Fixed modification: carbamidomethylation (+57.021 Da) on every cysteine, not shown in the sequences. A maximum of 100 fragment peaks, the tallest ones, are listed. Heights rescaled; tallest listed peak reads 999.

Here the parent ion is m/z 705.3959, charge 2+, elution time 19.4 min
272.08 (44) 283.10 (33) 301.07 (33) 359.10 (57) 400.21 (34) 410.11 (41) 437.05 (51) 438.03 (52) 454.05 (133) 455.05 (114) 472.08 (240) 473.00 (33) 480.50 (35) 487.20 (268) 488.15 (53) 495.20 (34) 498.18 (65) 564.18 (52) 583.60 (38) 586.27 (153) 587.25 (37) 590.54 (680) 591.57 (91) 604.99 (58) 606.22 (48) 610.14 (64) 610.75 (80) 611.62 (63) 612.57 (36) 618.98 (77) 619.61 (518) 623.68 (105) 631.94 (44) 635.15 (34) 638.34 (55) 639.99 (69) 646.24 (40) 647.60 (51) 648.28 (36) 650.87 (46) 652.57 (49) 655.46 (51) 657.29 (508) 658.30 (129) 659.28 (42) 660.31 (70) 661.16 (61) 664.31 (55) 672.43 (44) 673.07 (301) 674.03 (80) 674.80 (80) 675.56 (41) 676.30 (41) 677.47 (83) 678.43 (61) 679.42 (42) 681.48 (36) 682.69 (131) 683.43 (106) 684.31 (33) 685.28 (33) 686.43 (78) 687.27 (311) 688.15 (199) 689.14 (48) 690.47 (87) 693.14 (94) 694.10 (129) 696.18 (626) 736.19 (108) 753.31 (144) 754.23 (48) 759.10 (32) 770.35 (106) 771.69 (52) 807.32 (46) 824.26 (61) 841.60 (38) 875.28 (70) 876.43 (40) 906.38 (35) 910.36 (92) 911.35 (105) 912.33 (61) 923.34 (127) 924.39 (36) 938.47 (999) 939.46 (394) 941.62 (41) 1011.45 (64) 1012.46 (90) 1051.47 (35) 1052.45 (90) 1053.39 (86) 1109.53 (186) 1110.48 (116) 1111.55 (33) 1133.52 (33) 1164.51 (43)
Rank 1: TAQGNPAIAVQIAR
Confidence: near certain, 99%
Modifications: none
Formula: C60H104N20O19
Precursor mass error: -1.0 ppm
Bonds covered: 10 of 13
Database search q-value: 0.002
Measured neutral mass: 1408.777 Da
Order not fixed by the main ion series: T1-A2, P6-A7, A13-R14
Marked peaks: 283.10 [b3-H2O] | 301.07 [b3] | 359.10 [y3] | 454.05 [b5-H2O] | 472.08 [b5] | 473.00 [b5 iso1] | 487.20 [y4] | 488.15 [y4 iso1] | 586.27 [y5] | 587.25 [y5 iso1] | 619.61 [y12++] | 657.29 [y6] | 658.30 [y6 iso1] | 696.18 [precursor-H2O++] | 736.19 [b8-NH3] | 753.31 [b8] | 754.23 [b8 iso1] | 770.35 [y7] | 807.32 [b9-NH3] | 824.26 [b9] | 906.38 [b10-NH3] | 923.34 [b10] | 924.39 [b10 iso1] | 938.47 [y9] | 939.46 [y9 iso1] | 1051.47 [b11] | 1052.45 [y10] | 1109.53 [y11] | 1110.48 [y11 iso1] | 1164.51 [b12]

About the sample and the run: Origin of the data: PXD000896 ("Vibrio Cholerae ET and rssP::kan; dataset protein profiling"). In terms of species, the sample is from Vibrio cholerae. Pooled culture supernatants (20 µg protein) run on 10% Bis-Tris gel, cut into ten segments, reduced, alkylated, trypsin-digested; nanoLC-MS/MS on NanoAcquity with LTQ Orbitrap Velos, data-dependent top-15 acquisition. The sample: strain: N16961 (El Tor O1); material: culture supernatant; genotype: rssP::kan (rhombosortase VC1981 insertion mutant); medium: LB broth; fraction: gel segment 10. The digesting enzyme was trypsin. Instrument = LTQ Orbitrap Velos. Expect fragment mass errors of up to 0.5 m/z.